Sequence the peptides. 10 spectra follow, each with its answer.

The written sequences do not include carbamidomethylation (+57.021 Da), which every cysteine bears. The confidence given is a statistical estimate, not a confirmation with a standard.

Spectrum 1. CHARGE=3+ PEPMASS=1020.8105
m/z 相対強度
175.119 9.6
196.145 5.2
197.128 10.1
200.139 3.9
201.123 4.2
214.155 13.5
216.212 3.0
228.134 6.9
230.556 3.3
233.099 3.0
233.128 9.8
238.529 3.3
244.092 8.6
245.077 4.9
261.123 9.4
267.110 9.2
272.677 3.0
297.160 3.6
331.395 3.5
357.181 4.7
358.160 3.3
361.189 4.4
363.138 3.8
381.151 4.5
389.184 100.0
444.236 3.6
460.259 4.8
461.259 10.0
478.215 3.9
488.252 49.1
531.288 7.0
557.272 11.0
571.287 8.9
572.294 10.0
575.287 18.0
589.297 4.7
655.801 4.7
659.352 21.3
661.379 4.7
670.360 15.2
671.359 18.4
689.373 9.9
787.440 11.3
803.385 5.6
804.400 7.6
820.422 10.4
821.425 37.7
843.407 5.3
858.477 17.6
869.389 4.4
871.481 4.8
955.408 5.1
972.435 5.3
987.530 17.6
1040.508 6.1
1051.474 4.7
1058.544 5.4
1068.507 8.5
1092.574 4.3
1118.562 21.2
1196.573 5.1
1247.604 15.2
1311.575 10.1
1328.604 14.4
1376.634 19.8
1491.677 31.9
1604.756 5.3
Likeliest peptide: QLEDERNSLQDQLDEEMEAKQNLER (confidence 99%)
PTMs: none | Organism: Mus musculus
Interpreted peaks: 175.119 is y1; 214.155 is a2; 358.160 is LED internal; 531.288 is y4; 655.801 is b11-H2O^2; 659.352 is y5; 787.440 is y6; 858.477 is y7; 955.408 is b8-NH3; 972.435 is b8; 987.530 is y8; 1118.562 is y9; 1247.604 is y10; 1311.575 is b11-NH3; 1328.604 is b11; 1376.634 is y11; 1491.677 is y12; 1604.756 is y13

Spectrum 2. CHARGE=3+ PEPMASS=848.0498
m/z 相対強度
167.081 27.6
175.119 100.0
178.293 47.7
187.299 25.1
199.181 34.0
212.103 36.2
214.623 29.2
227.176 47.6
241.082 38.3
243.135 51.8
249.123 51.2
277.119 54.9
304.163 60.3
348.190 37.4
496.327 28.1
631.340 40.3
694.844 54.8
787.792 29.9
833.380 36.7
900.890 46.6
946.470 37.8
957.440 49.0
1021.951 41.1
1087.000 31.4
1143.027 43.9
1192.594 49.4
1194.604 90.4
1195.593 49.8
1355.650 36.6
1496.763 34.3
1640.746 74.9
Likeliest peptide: QELEEICHDLEARVEEEEER (confidence 90%)
PTMs: only the fixed ones
Interpreted peaks: 175.119 is y1; 241.082 is b2-NH3; 304.163 is y2; 694.844 is y11^2; 900.890 is y14^2; 957.440 is y15^2; 1021.951 is y16^2; 1143.027 is y18^2; 1640.746 is y13

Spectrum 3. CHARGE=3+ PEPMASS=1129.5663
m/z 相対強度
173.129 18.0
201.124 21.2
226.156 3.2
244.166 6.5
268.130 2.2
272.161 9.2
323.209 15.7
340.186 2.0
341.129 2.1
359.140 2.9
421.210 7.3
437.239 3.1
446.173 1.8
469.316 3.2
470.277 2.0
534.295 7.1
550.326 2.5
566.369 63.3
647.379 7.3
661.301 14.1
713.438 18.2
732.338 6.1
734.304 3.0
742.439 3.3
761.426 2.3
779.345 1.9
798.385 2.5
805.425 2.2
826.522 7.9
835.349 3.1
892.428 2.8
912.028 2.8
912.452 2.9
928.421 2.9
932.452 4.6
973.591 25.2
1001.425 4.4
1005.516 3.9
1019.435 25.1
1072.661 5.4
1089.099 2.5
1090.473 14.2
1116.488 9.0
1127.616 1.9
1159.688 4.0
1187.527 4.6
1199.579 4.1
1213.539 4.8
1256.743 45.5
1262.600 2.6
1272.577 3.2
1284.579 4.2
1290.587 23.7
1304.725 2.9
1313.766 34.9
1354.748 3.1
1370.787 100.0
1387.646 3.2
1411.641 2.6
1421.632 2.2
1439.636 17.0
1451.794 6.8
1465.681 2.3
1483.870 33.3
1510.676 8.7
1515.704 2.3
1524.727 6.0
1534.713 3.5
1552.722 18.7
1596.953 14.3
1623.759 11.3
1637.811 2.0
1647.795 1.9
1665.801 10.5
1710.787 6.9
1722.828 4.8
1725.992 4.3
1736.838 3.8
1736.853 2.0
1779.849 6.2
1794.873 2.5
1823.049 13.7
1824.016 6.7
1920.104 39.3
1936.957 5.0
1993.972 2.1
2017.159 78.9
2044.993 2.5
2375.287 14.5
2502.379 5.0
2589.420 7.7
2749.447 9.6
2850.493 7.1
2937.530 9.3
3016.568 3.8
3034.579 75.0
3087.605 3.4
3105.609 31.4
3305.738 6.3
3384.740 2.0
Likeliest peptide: VESKYGPPCPSCPAPEFLGGPSVFLFPPKPK (confidence 90%)
PTMs: only the fixed ones
Interpreted peaks: 201.124 is a2; 226.156 is y2-H2O; 244.166 is y2; 323.209 is PPK internal; 421.210 is b8-NH3^2; 469.316 is y4; 470.277 is FPPK internal; 566.369 is y5; 713.438 is y6; 742.439 is y14^2; 826.522 is y7; 973.591 is y8; 1072.661 is y9; 1159.688 is y10; 1256.743 is y11; 1272.577 is b24-NH3^2; 1313.766 is y12; 1370.787 is y13; 1483.870 is y14

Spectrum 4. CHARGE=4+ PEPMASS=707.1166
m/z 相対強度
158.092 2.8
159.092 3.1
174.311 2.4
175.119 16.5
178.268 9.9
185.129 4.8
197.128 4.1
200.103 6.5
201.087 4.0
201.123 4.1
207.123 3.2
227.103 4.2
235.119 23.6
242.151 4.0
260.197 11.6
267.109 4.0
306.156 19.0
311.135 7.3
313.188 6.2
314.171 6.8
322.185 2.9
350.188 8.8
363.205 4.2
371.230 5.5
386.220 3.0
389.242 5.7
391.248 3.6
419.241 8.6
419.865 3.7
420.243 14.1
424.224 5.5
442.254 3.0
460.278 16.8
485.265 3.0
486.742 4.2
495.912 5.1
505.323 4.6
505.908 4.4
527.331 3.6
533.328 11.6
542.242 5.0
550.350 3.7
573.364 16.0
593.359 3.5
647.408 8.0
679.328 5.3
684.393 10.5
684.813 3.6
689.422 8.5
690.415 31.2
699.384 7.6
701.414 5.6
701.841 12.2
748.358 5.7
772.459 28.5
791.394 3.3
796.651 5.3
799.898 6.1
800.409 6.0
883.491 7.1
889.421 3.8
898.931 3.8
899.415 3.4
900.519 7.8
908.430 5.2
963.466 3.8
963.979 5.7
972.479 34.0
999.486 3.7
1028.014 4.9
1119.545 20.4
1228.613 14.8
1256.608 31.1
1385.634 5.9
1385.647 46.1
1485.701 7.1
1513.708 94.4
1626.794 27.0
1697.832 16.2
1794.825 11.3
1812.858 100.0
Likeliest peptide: RKLEGDASDFHEQIADLQAQIAELK (confidence 99%)
PTMs: none
Interpreted peaks: 185.129 is IA internal; 200.103 is QA internal; 201.087 is AE internal; 242.151 is QI internal; 260.197 is y2; 267.109 is HE internal; 313.188 is QIA internal; 314.171 is IAE internal; 371.230 is y3-H2O; 389.242 is y3; 442.254 is y8-NH3^2; 460.278 is y4; 486.742 is b9^2; 527.331 is b4; 542.242 is FHEQ internal; 573.364 is y5; 684.393 is y6-NH3; 684.813 is b12-NH3^2; 699.384 is b6; 748.358 is b13-H2O^2; 772.459 is y7; 883.491 is y8-NH3; 900.519 is y8; 963.466 is b17^2; 972.479 is b9; 1119.545 is b10; 1228.613 is a11; 1256.608 is b11; 1385.647 is b12; 1513.708 is b13; 1626.794 is b14; 1697.832 is b15; 1812.858 is b16

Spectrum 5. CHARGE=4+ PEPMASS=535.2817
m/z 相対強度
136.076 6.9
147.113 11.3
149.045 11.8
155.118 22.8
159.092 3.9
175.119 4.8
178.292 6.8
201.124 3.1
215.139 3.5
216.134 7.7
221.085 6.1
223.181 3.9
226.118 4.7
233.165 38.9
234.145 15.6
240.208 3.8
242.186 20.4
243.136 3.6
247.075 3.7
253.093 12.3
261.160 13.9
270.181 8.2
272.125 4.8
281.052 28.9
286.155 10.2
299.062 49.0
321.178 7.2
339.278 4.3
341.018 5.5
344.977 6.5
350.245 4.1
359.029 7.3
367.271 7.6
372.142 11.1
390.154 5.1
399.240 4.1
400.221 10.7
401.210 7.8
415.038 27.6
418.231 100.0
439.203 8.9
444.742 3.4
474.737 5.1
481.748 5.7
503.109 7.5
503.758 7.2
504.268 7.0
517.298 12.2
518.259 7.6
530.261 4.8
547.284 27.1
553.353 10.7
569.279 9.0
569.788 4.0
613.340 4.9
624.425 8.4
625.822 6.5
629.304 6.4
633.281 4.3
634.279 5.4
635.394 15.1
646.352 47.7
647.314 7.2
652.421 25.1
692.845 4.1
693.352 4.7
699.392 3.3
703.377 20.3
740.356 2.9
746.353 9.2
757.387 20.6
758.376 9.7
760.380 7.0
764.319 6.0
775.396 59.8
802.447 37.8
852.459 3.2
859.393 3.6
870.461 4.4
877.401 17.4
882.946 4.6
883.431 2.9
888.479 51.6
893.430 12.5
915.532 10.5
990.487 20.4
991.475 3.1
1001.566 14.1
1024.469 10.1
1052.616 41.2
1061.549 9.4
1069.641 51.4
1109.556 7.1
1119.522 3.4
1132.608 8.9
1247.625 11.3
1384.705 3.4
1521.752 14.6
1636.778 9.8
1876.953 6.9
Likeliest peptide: IFLKDHHDMLLEVERDK (confidence 99%)
PTMs: none
Interpreted peaks: 147.113 is y1; 233.165 is a2; 261.160 is b2; 390.154 is DHH internal; 401.210 is y3-NH3; 444.742 is y7^2; 503.758 is b8^2; 530.261 is y4-NH3; 547.284 is y4; 569.279 is b9^2; 625.822 is b10^2; 646.352 is y5; 692.845 is y11^2; 693.352 is y11^2 isotope; 757.387 is y6-H2O; 758.376 is y6-NH3; 775.396 is y6; 870.461 is y7-H2O; 882.946 is y14^2; 888.479 is y7; 1001.566 is y8; 1132.608 is y9; 1247.625 is y10; 1384.705 is y11; 1521.752 is y12; 1636.778 is y13

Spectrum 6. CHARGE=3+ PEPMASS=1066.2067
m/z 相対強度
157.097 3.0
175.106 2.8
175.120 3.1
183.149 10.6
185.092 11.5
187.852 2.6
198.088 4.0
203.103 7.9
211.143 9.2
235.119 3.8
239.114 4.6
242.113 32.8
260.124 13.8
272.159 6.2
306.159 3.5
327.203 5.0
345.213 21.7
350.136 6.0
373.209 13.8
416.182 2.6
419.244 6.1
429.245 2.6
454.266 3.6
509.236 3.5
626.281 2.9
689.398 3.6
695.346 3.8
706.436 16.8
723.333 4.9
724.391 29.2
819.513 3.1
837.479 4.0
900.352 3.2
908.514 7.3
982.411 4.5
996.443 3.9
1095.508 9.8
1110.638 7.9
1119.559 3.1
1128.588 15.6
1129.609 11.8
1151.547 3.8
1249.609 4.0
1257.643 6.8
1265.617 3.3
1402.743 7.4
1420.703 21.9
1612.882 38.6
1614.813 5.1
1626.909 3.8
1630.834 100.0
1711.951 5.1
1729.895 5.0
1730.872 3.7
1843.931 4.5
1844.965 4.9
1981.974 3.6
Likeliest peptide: TTGIVLDSGDGVTHNVPIYEGYALPHAIMR (confidence 99%)
PTMs: none
Interpreted peaks: 157.097 is GV internal; 175.106 is a2; 175.120 is y1; 183.149 is PI-CO internal; 185.092 is b2-H2O; 203.103 is b2; 211.143 is PI internal; 235.119 is PH internal; 239.114 is TH internal; 242.113 is b3-H2O; 260.124 is b3; 272.159 is TGI internal; 306.159 is y2; 345.213 is a4; 350.136 is YEG internal; 373.209 is b4; 419.244 is y3; 454.266 is b5-H2O; 723.333 is PIYEGY internal; 724.391 is y6; 837.479 is y7; 908.514 is y8; 1128.588 is y10; 1257.643 is y11; 1420.703 is y12; 1630.834 is y14; 1729.895 is y15; 1843.931 is y16

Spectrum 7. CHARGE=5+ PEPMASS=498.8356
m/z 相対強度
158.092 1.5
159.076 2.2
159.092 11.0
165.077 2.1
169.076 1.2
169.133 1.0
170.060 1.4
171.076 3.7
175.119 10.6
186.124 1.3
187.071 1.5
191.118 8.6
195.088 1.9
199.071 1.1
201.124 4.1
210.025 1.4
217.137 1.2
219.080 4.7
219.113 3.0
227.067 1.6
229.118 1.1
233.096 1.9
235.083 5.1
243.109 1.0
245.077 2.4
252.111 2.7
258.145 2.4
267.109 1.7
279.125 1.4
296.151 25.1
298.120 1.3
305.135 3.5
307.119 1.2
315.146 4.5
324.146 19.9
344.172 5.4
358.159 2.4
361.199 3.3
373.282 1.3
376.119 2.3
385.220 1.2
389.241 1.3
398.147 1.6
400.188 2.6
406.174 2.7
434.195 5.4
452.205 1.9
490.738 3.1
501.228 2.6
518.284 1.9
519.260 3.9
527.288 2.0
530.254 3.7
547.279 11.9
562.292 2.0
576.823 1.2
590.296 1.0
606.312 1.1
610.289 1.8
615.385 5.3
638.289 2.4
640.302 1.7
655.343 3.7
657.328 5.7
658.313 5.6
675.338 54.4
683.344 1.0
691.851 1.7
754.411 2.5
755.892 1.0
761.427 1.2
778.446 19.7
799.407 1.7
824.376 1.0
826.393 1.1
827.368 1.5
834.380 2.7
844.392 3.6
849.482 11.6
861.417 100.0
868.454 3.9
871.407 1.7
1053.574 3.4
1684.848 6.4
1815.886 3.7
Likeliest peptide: ADMEDLMSSKDDVGKNVHELEK (confidence 90%)
PTMs: none
Interpreted peaks: 159.076 is a2; 187.071 is b2; 258.145 is y2-H2O; 389.241 is y3; 518.284 is y4; 527.288 is y9^2; 562.292 is y15^3; 576.823 is y10^2; 655.343 is y5; 683.344 is y12-NH3^2; 691.851 is y12^2; 754.411 is y6; 755.892 is y13^2; 799.407 is y14^2; 868.454 is y7; 1053.574 is y9; 1684.848 is y15; 1815.886 is y16

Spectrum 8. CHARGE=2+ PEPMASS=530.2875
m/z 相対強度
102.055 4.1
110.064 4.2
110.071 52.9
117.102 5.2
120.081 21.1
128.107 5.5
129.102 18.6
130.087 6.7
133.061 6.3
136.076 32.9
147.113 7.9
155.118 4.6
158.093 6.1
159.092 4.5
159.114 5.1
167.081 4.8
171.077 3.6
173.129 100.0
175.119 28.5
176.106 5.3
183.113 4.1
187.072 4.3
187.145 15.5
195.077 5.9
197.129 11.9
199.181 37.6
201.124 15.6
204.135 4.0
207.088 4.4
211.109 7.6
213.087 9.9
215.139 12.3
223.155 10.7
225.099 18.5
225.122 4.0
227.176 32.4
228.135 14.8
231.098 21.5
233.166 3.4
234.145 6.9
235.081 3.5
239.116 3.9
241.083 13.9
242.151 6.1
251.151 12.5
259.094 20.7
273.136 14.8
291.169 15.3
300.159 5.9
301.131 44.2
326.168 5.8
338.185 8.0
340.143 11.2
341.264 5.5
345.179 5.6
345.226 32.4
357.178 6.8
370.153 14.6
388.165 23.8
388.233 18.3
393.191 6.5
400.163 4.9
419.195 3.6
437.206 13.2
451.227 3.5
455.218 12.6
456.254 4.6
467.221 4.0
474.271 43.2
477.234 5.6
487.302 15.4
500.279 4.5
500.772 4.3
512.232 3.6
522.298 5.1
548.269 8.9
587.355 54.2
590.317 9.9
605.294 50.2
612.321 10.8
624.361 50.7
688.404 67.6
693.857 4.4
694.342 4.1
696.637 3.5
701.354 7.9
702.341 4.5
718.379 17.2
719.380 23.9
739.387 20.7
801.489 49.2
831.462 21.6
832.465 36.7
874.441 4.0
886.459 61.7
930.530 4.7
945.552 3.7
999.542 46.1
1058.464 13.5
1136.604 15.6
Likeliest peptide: EELTLEGIR (confidence 99%)
PTMs: none
Interpreted peaks: 102.055 is a1; 158.093 is y1-NH3; 175.119 is y1; 231.098 is a2; 241.083 is b2-H2O; 259.094 is b2; 300.159 is LEG internal; 345.226 is y3; 455.218 is b4-H2O; 456.254 is y4-H2O; 474.271 is y4; 587.355 is y5; 688.404 is y6; 801.489 is y7; 930.530 is y8

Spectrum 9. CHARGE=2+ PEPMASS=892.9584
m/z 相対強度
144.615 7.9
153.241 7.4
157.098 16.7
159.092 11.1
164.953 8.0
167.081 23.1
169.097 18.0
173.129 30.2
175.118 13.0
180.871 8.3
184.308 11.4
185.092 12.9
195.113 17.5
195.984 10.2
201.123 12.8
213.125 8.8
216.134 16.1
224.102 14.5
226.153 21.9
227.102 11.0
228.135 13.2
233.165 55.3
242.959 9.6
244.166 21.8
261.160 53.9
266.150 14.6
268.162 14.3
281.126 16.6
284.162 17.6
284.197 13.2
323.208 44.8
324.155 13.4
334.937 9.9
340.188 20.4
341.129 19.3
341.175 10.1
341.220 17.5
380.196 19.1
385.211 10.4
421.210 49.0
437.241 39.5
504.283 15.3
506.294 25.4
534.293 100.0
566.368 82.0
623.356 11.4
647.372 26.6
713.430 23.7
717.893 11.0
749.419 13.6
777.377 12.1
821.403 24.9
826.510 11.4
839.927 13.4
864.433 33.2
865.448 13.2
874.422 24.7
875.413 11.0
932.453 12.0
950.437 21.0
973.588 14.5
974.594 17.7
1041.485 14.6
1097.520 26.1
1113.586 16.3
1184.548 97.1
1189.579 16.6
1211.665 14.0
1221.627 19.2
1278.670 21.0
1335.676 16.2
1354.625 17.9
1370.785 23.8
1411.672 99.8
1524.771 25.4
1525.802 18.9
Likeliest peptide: LFIGGLSFETTDESLR (confidence 95%)
PTMs: none
Interpreted peaks: 175.118 is y1; 228.135 is IGG internal; 233.165 is a2; 261.160 is b2; 341.220 is IGGL internal; 504.283 is y4; 821.403 is y7; 950.437 is y8; 1097.520 is y9; 1184.548 is y10; 1354.625 is y12; 1411.672 is y13; 1524.771 is y14

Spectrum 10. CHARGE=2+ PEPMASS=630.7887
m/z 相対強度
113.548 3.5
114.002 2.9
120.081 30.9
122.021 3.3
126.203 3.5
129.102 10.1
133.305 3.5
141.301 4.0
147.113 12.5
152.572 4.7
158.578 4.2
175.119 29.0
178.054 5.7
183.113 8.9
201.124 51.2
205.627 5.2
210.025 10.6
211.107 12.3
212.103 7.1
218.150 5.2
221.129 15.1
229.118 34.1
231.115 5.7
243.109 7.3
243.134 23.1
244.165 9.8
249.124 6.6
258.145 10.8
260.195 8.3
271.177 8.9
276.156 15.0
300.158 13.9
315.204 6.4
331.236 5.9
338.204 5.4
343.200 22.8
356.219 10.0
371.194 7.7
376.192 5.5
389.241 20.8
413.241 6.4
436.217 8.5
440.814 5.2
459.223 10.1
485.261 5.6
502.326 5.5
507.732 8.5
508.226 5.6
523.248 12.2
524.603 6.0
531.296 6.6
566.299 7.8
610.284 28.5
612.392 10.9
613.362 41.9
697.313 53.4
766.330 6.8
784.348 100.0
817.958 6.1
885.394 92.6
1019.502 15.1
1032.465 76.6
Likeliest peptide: EVFTSSSSSSSR (confidence 99%)
PTMs: none | Organism: Homo sapiens
Interpreted peaks: 120.081 is immonium F; 175.119 is y1; 201.124 is a2; 211.107 is b2-H2O; 221.129 is FT-CO internal; 229.118 is b2; 231.115 is FT-H2O internal; 249.124 is FT internal; 376.192 is b3; 436.217 is y4; 459.223 is b4-H2O; 507.732 is y10-H2O^2; 508.226 is y10-NH3^2; 523.248 is y5; 610.284 is y6; 697.313 is y7; 766.330 is y8-H2O; 784.348 is y8; 885.394 is y9; 1032.465 is y10

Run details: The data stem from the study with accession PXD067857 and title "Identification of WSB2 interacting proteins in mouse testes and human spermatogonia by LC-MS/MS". Species in the dataset: Homo sapiens and Mus musculus. The peptides come from proteins digested with trypsin. The spectra were recorded on Orbitrap Fusion Lumos. These are deconvoluted peaks, so an ion of higher charge, the precursor included, can appear at its 1+ m/z.